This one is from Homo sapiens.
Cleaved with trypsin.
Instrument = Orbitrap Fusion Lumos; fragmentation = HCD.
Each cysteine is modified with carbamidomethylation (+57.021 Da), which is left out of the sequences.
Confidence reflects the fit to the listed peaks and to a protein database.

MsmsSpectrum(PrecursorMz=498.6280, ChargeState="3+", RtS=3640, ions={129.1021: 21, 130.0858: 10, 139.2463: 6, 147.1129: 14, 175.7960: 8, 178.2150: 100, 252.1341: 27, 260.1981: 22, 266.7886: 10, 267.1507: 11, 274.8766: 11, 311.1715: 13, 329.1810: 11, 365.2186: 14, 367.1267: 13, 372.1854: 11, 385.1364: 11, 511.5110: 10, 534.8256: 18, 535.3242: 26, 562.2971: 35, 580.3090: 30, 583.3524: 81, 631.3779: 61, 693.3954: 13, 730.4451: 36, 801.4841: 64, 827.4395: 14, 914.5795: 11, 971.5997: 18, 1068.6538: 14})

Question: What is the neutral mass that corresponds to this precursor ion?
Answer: With 1.00728 as the proton mass, (m/z − 1.00728) × 3 = 1492.862 Da.

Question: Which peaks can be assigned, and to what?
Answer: y1-18 (129.1021); y1-17 (130.0858); y1 (147.1129); internal PPG (252.1341); y2 (260.1981); b3-18 (311.1715); b3 (329.1810); internal LPPG (365.2186); y9^2+ (534.8256); internal PPGLAV (535.3242); b6-18 (562.2971); b6 (580.3090); y10^2+ (583.3524); y4 (631.3779); b7 (693.3954); y5 (730.4451); y6 (801.4841); y7 (914.5795); y8 (971.5997); y9 (1068.6538)

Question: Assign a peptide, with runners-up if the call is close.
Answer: QSLPPGLAVK[GG]ELK (prob. 0.99)

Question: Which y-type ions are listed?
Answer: y1, y2, y4, y5, y6, y7, y8, y9 and y10.

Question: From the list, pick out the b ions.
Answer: b3, b6 and b7.

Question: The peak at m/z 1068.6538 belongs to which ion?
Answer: m/z 1068.6538: y9, the last 9 residues (PGLAVKELK), charge 1+.

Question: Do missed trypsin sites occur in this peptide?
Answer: Missed sites: 0.